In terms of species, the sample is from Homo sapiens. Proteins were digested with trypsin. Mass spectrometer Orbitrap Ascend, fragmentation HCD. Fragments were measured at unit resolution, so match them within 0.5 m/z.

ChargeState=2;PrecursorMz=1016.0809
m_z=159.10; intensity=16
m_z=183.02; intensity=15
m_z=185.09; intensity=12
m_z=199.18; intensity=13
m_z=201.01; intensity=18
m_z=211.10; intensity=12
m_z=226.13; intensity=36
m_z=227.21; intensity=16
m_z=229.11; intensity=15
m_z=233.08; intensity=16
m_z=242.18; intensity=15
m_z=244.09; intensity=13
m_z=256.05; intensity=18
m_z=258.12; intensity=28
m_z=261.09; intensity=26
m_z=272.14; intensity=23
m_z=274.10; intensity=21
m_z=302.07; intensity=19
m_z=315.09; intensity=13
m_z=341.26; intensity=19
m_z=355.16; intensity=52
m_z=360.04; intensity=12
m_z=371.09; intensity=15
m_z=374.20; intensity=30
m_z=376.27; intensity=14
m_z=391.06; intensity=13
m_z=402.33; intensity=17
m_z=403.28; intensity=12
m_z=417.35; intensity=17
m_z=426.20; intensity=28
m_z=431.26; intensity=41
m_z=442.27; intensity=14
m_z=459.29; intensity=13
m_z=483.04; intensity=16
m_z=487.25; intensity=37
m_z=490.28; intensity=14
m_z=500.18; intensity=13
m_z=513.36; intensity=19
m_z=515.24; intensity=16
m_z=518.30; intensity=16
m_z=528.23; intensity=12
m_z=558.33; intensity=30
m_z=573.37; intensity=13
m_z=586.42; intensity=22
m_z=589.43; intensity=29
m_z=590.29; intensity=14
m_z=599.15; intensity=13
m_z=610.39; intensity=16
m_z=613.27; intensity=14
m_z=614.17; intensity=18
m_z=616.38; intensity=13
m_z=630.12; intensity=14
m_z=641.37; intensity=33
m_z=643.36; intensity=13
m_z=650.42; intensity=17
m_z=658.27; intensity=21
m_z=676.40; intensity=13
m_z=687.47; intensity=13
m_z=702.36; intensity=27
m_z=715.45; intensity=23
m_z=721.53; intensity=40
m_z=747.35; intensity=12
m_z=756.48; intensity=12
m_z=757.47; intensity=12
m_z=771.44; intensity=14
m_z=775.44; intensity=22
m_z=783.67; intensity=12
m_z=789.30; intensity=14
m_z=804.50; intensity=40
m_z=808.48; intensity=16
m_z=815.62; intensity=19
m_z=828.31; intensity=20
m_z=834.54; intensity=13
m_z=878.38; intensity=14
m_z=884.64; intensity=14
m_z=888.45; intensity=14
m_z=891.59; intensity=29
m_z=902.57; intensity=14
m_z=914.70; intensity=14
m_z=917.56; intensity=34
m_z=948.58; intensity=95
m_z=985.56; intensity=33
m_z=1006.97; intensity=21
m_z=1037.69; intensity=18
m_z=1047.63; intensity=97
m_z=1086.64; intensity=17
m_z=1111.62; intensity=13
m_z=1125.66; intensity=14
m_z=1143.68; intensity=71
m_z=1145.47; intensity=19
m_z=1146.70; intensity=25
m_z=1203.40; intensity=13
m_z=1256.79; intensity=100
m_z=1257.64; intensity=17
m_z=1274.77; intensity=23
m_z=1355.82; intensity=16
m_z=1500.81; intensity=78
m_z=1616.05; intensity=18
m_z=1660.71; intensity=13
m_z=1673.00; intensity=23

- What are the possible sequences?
  TGVTGPYVLGTGLILYALSK(+8.01)
Confidence: 99%

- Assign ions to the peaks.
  {"y(2)": 242.18, "y(3)": 355.16, "y(4)": 426.20, "y(5)": 589.43, "y(6)": 702.36, "y(7)": 815.62, "y(9)": 985.56, "y(10)": 1086.64, "y(11)": 1143.68, "y(12)": 1256.79, "y(13)": 1355.82, "y(15)": 1616.05, "y(15)^2": 808.48, "y(16)": 1673.00, "b(2)": 159.10, "b(3)": 258.12, "b(6)": 513.36, "b(7)": 676.40, "b(8)": 775.44, "b(9)": 888.45, "y(11)-H2O": 1125.66, "b(4)-H2O": 341.26, "b(7)-H2O": 658.27, "a(8)": 747.35, "prec-H2O^2": 1006.97, "y(5) 13C": 590.29, "y(12) 13C": 1257.64}

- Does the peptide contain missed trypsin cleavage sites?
  No, none.

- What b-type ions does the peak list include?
  b2, b3, b6, b7, b8 and b9.